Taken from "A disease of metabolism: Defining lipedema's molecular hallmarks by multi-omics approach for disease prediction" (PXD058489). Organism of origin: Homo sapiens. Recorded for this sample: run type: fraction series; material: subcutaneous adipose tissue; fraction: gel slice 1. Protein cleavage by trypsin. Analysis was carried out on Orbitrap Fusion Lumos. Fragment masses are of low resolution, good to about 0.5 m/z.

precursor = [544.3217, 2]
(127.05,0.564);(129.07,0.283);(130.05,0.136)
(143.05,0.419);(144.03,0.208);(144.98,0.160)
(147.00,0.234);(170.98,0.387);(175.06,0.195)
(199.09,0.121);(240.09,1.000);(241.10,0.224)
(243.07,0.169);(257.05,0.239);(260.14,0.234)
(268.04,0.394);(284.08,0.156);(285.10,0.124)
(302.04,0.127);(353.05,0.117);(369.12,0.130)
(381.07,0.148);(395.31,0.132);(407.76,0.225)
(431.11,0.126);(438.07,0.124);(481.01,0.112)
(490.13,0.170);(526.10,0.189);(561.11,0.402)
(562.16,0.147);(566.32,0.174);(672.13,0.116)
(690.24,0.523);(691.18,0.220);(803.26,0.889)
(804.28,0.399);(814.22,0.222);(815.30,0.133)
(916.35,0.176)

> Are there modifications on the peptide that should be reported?
Modifications to report: none.

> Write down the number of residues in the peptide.
Peptide length = 9 residues.

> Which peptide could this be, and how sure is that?
GLLNYPRVR - confident, 98%

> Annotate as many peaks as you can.
143.05: a(2)+
170.98: b(2)+
175.06: y(1)+
257.05: y(2)-NH3+
284.08: b(3)+
381.07: b(4)-NH3+
407.76: b(7)++
561.11: b(5)+
562.16: b(5)+ 13C
690.24: y(5)+
691.18: y(5)+ 13C
804.28: y(6)+
814.22: b(7)+
815.30: b(7)+ 13C

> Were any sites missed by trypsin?
Missed cleavage count: 1; located after R7.

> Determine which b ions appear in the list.
b2, b3, b5 and b7.